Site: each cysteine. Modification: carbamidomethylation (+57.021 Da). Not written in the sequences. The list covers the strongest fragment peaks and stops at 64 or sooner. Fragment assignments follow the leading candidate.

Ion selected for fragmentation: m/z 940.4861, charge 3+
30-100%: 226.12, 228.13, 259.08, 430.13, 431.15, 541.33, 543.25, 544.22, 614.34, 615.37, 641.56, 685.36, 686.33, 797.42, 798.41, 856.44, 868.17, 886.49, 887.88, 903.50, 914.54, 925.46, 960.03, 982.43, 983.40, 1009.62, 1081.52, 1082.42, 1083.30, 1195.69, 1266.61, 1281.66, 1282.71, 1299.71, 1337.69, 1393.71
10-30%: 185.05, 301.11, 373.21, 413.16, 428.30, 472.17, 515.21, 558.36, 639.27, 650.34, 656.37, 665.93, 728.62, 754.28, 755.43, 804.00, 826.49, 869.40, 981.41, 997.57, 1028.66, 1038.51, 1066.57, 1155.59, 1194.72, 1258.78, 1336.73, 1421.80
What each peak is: 428.30 -> y3 +CLK(+8.01); 541.33 -> y4 +I; 656.37 -> y5 +D; 997.57 -> y8 +DLL; 1336.73 -> y11 +TTH; 1393.71 -> y12 +G; 804.00 -> y14^2 +NV; 868.17 -> y15^2 +Q; 903.50 -> y16^2 +A; 960.03 -> y17^2 +L; 1009.62 -> y18^2 +V; 1083.30 -> y19^2 +F; 1195.69 -> y21^2 +PQ; 797.42 -> y21^3; 228.13 -> b2 +LN; 430.13 -> b4 +SD; 1082.42 -> b20^2; 639.27 -> y5-17; 413.16 -> b4-17
Proposed peptides:
  LNSDPQFVLAQNVGTTHDLLDICLK(+8.01) (near certain)
Precursor error: -1.8 ppm | Bonds covered: 14 of 24 | Protein match: Bleomycin hydrolase (BLMH, Q13867) | Location: 18-42

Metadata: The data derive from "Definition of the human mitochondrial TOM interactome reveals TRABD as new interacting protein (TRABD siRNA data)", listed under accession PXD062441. The origin of the sample is Homo sapiens. Sample conditions: strain: HEK293 Flp-In T-REx; material: whole cell lysate; medium: SILAC DMEM high glucose with 10% dialyzed FBS; time: 72 h after siRNA transfection; silac mix: TRABD siRNA versus non-targeting siRNA. Proteins were proteolysed with trypsin. These are HCD spectra acquired on Orbitrap Ascend. MS2 resolution: low (0.5 m/z tolerance).